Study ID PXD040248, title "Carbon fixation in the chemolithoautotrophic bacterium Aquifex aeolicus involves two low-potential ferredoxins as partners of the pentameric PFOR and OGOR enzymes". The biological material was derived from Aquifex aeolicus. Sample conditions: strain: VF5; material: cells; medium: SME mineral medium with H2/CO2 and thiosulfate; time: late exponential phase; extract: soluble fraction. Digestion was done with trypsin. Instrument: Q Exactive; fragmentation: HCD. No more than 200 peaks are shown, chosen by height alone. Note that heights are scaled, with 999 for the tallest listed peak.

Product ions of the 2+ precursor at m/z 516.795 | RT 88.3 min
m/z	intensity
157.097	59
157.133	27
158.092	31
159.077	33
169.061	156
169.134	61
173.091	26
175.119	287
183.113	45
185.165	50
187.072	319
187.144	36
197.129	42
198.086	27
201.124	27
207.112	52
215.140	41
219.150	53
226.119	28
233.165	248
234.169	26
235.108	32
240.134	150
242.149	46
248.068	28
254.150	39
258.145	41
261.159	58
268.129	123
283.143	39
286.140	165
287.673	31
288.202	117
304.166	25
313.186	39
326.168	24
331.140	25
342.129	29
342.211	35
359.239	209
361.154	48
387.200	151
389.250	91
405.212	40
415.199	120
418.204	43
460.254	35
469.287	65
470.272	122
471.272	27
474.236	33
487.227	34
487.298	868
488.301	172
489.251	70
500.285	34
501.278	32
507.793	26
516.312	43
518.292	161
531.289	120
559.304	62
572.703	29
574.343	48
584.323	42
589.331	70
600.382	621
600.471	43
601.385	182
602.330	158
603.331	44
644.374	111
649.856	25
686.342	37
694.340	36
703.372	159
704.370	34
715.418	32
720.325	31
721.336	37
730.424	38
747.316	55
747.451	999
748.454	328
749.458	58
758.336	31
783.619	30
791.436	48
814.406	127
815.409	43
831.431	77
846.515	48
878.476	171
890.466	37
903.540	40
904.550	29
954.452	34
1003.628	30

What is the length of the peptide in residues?
A total of 9 residues.

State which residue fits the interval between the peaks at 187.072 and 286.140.
The step is 99.068; valine (V) has residue mass 99.068 and matches it.

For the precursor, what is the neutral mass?
Using (m/z − 1.00728) × 2, the mass is 1031.575 Da.

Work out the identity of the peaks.
m/z 175.119: y1 +R
m/z 288.202: y2 +I
m/z 359.239: y3 +A
m/z 487.298: y4 +Q
m/z 600.382: y5 +I
m/z 747.451: y6 +F
m/z 846.515: y7 +V
m/z 903.540: y8 +G
m/z 187.072: b2 +EG
m/z 286.140: b3 +V
m/z 158.092: y1-NH3
m/z 342.211: y3-NH3
m/z 469.287: y4-H2O
m/z 470.272: y4-NH3
m/z 730.424: y6-NH3
m/z 169.061: b2-H2O
m/z 268.129: b3-H2O
m/z 415.199: b4-H2O
m/z 159.077: a2
m/z 258.145: a3
m/z 507.793: prec-H2O++
m/z 157.097: int. GV
m/z 233.165: int. FI-CO
m/z 242.149: int. IQ
m/z 261.159: int. FI
m/z 304.166: int. GVF
m/z 313.186: int. IQA
m/z 460.254: int. FIQA
m/z 234.169: int. FI-CO isotope
m/z 471.272: y4-NH3 isotope
m/z 488.301: y4 isotope
m/z 601.385: y5 isotope
m/z 748.454: y6 isotope
m/z 749.458: y6 2nd isotope
m/z 904.550: y8 isotope

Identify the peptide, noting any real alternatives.
EGVFIQAIR
Conf.: very high, 99%
Probable second peptide in the scan: KLSC(cam)ILQNAETIR (3+, m/z 515.95): y3 389.250, b4 489.251, y4 518.292, y5 589.331, b5 602.330, y6 703.372, b6 715.418, y7 831.431